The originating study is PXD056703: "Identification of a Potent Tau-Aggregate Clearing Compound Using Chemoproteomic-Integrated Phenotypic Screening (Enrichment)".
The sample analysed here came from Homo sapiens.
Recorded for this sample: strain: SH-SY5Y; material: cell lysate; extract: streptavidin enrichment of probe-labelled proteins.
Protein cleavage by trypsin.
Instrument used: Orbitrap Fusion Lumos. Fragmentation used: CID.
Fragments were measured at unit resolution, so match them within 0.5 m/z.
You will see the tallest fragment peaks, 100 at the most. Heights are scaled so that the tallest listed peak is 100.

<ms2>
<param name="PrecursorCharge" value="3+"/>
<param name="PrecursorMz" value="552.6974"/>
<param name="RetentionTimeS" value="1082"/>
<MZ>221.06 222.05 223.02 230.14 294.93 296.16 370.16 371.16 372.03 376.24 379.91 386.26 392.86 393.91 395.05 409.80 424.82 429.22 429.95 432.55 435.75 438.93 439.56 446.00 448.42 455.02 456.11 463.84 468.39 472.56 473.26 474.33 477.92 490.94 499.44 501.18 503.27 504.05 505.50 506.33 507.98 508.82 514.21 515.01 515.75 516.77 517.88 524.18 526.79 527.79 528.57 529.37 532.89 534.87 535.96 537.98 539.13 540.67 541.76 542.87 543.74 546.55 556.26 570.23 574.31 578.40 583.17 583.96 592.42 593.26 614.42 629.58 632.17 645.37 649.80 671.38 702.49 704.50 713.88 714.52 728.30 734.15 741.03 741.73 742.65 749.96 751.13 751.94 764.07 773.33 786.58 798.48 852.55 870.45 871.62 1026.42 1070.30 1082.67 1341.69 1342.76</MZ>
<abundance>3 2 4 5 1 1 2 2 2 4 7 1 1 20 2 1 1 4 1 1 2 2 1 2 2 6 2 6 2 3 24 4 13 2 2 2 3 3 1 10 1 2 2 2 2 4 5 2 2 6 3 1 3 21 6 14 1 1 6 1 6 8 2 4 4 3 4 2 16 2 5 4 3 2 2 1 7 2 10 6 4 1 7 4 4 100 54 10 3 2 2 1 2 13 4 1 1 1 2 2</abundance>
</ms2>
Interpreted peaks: [(376.24, "y1+"), (393.91, "b3++"), (429.22, "b2+"), (435.75, "y7++"), (473.26, "y2+"), (474.33, "y2+ 13C"), (477.92, "b5++"), (506.33, "b6++"), (541.76, "b7++"), (574.31, "y3+"), (592.42, "b8++"), (614.42, "y8++"), (702.49, "y5+"), (870.45, "y7+"), (871.62, "y7+ 13C")]
Leading candidate: AK[+229.1629]K[+229.1629]PAGATPK[+229.1629] [confident]
Modifications: a TMT 6/10/11-plex tag on K2, a TMT 6/10/11-plex tag on K3 and a TMT 6/10/11-plex tag on K10; Monoisotopic mass: 1655.0703 Da; Mass error: +0.1 ppm; Intensity explained: 25%; Bonds covered: 7 of 9; Observed mass: 1655.070 Da; Residues whose order the peaks leave open: A1-K2, P4-A5